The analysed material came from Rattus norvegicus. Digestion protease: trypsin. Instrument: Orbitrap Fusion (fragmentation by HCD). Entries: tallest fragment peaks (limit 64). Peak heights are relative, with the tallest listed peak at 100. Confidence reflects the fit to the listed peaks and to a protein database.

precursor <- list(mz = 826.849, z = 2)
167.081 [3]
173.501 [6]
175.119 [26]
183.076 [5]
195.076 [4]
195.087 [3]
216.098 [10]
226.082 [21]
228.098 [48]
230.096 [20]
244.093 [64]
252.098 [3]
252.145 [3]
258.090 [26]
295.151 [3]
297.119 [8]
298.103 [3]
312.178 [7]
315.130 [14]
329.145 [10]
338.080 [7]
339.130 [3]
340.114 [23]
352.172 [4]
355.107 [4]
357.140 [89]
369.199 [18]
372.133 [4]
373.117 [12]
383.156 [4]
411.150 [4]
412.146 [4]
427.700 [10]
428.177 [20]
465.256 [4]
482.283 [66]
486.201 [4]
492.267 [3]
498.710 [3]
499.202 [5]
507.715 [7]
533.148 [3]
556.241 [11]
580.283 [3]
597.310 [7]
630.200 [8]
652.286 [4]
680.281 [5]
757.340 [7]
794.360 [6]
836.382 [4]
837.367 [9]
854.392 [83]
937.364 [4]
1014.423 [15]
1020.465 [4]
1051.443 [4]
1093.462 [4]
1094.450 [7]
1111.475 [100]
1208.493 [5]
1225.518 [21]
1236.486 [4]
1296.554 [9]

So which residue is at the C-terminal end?
The residue is arginine (R).

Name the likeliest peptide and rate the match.
[+42.0106]-ANEANPC[+57.0215]PC[+57.0215]DIGHR 0.99

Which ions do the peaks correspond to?
175.119 y1+
312.178 y2+
369.199 y3+
482.283 y4+
597.310 y5+
757.340 y6+
854.392 y7+
427.700 y7++
1014.423 y8+
507.715 y8++
1111.475 y9+
556.241 y9++
1225.518 y10+
1296.554 y11+
228.098 b2+
357.140 b3+
428.177 b4+
295.151 y2-NH3+
352.172 y3-NH3+
465.256 y4-NH3+
580.283 y5-NH3+
836.382 y7-H2O+
837.367 y7-NH3+
498.710 y8-H2O++
499.202 y8-NH3++
1093.462 y9-H2O+
1094.450 y9-NH3+
1208.493 y10-NH3+
339.130 b3-H2O+
340.114 b3-NH3+
411.150 b4-NH3+
329.145 a3+
195.087 internal GH
216.098 internal NE-CO
226.082 internal NE-H2O
230.096 internal PC[+57.0215]-CO
244.093 internal NE
258.090 internal PC[+57.0215]
297.119 internal NEA-H2O
315.130 internal NEA
372.133 internal NPC[+57.0215]
373.117 internal PC[+57.0215]D
486.201 internal PC[+57.0215]DI
533.148 internal C[+57.0215]PC[+57.0215]D
630.200 internal PC[+57.0215]PC[+57.0215]D
680.281 internal PC[+57.0215]DIGH

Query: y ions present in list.
y1, y2, y3, y4, y5, y6, y7, y8, y9, y10 and y11.

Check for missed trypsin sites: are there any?
None present.

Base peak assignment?
You are looking at y9+ at m/z 1111.475, which corresponds to the last 9 residues (PCPCDIGHR), charge 1+.